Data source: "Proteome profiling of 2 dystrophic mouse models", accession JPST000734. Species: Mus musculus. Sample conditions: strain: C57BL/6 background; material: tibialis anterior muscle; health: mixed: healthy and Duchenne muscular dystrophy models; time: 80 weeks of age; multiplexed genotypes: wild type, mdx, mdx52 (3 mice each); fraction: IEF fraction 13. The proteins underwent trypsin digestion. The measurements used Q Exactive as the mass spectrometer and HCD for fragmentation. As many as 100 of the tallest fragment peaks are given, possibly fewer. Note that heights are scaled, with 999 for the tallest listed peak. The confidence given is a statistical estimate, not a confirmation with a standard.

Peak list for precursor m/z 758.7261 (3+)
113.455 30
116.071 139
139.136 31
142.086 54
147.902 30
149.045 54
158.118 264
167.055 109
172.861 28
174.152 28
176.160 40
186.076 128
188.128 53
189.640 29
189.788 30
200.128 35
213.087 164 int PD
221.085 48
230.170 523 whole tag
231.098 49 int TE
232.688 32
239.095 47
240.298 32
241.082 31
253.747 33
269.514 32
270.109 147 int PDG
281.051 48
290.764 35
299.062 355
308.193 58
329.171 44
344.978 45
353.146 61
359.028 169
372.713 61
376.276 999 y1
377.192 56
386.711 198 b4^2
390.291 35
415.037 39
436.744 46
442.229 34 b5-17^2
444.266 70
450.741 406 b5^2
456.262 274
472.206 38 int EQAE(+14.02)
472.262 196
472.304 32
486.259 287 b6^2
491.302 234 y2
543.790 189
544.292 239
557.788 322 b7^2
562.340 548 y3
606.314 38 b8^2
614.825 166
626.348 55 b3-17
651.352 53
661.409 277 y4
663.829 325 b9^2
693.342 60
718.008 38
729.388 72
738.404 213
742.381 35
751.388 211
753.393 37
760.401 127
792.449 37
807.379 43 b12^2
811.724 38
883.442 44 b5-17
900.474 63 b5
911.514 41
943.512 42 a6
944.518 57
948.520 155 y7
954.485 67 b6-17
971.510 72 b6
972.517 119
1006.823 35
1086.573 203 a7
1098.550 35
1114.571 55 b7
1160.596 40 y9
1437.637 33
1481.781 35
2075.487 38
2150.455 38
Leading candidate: (+229.16)-QREEQAE(+14.02)PDGTEVADK(+229.16)
Estimated probability: 90%
Mass error: +1.0 ppm
Share of listed intensity explained: 53%
Bond coverage: 10 of 15
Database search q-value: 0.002
Precursor neutral mass: 2273.156 Da